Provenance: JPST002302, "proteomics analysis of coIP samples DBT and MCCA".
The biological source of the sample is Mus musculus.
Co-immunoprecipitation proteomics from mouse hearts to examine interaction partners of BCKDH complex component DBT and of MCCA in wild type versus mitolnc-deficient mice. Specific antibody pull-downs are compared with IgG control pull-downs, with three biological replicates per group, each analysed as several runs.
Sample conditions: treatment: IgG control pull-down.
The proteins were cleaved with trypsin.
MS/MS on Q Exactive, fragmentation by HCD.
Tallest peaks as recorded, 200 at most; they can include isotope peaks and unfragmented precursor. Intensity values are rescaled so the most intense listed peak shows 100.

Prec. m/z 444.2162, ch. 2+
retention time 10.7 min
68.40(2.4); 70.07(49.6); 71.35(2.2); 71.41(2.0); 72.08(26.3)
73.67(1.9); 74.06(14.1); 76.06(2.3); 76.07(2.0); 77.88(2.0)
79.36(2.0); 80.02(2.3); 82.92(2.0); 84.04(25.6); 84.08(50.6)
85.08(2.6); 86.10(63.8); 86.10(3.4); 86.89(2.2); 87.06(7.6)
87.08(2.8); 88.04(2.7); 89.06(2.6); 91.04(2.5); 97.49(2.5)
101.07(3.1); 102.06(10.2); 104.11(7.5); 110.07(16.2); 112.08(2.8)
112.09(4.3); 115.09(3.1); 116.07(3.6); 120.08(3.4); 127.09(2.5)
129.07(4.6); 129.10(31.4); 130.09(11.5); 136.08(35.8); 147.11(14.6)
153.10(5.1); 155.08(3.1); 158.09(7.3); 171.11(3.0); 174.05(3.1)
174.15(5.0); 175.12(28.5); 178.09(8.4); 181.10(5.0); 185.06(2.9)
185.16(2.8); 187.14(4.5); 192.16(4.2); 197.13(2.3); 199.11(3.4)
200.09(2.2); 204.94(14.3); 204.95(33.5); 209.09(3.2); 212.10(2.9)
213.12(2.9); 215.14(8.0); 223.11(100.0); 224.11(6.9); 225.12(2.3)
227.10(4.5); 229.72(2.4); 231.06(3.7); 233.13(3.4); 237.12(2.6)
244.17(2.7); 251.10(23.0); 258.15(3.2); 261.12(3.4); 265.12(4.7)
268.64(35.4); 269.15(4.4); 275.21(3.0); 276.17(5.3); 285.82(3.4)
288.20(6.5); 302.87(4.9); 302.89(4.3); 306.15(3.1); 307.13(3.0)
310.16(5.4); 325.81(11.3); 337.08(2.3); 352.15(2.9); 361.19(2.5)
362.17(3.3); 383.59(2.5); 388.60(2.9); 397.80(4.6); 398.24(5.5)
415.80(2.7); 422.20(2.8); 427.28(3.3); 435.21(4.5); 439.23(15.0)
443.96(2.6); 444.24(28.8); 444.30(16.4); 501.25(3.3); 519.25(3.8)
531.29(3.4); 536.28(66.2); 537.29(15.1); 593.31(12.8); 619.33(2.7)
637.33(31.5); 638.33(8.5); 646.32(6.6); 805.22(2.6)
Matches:
- SYTPYTR [0.98]
Modifications: none | Molecular formula: C40H58N10O13 | Theoretical neutral mass: 886.4185 Da
Interpreted peaks: a2 (223.11), y4 (536.28), Imm-P (70.07), Imm-Y (136.08), y4^2 (268.64), y5 (637.33), y1 (175.12), b2 (251.10), y4+i (537.29), y3 (439.23), Imm-T (74.06), y5+i (638.33), y1-NH3 (158.09), a2+i (224.11), y5-H2O^2 (310.16), y2 (276.17), int. TP-H2O (181.10), int. YT (265.12), p-H2O^2 (435.21), y4^2+i (269.15), Imm-R-NH3 (112.09), y4-NH3 (519.25), int. TP (199.11), int. PY-CO (233.13), int. PY (261.12), int. YTP (362.17), int. TP-CO (171.11), b3 (352.15), y3-NH3 (422.20), int. YT-CO (237.12)